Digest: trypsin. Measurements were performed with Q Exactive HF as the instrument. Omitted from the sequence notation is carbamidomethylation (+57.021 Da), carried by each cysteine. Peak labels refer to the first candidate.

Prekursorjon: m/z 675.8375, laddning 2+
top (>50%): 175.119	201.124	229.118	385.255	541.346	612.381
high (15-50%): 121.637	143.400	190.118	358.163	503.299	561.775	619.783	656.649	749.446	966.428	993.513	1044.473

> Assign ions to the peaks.
175.119 y1
385.255 y3
541.346 y5
612.381 y6
749.446 y7
993.513 y9
561.775 y10++
229.118 b2
358.163 b3
966.428 b9
201.124 a2

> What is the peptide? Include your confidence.
- DLEEDHAGVPLR (confidence 0.99)

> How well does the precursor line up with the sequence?
The theoretical value, m/z 675.8360, yields a relative error of +2.1 ppm.

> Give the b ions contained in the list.
b2, b3 and b9.